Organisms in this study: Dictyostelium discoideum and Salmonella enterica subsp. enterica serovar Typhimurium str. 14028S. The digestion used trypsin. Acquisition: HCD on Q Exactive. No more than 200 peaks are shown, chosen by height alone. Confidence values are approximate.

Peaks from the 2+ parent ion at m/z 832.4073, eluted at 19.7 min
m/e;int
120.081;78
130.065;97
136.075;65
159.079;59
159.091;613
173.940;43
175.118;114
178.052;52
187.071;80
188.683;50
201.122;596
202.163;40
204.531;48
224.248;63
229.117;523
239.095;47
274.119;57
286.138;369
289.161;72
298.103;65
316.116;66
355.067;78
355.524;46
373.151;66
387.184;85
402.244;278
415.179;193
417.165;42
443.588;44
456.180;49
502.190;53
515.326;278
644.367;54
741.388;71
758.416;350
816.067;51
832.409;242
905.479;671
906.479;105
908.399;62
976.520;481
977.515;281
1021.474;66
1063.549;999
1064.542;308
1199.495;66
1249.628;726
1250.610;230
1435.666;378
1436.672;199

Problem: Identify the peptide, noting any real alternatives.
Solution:
- VEGEWSAFNEILNR (confidence 0.99)

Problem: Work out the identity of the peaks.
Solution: 120.081 = immonium F | 159.091 = immonium W | 175.118 = y1 | 187.071 = internal EG | 201.122 = a2 | 229.117 = b2 | 274.119 = internal WS | 286.138 = b3 | 289.161 = y2 | 373.151 = internal GEW | 387.184 = a4 | 402.244 = y3 | 415.179 = b4 | 502.190 = internal EGEW | 515.326 = y4 | 644.367 = y5 | 741.388 = y6-NH3 | 758.416 = y6 | 832.409 = p(2+) | 905.479 = y7 | 906.479 = y7 13C | 976.520 = y8 | 977.515 = y8 13C | 1063.549 = y9 | 1249.628 = y10

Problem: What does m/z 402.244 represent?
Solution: The ion y3 gives the peak at m/z 402.244; it corresponds to the last 3 residues (LNR), charge 1+.